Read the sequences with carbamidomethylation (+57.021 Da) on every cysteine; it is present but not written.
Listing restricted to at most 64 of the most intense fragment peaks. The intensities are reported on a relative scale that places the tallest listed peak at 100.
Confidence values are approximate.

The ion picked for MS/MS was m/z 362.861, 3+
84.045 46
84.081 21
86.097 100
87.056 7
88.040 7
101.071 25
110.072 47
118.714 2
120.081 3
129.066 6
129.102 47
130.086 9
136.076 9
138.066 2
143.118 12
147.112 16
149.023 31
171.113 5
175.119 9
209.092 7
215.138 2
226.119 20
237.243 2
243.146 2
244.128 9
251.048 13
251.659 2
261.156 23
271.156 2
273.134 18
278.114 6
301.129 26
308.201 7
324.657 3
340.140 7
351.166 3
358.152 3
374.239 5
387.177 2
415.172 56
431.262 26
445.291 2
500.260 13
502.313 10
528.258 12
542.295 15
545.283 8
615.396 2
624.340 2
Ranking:
  HYGGLQGLNK	0.99
Modified residues: none
Bond coverage: 8 of 9
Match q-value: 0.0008
Protein's organism: Dreissena polymorpha
Residues whose order the peaks leave open: H1-Y2
Peak assignments: 84.045 is imm(Q-NH3), 84.081 is imm(K-NH3), 86.097 is imm(L/I), 87.056 is imm(N), 101.071 is imm(Q), 110.072 is imm(H), 129.102 is y1-H2O, 130.086 is y1-NH3, 136.076 is imm(Y), 143.118 is int GL-CO, 147.112 is y1, 171.113 is int GL, 243.146 is y2-H2O, 244.128 is y2-NH3, 261.156 is y2, 273.134 is a2, 278.114 is int YGG, 301.129 is b2, 340.140 is b3-H2O, 358.152 is b3, 374.239 is y3, 387.177 is a4, 415.172 is b4, 431.262 is y4, 500.260 is a5, 528.258 is b5, 542.295 is y5-NH3

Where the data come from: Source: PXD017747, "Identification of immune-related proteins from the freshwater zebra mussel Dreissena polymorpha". Sample species: Dreissena polymorpha. Protease used: trypsin. The data come from Q Exactive HF.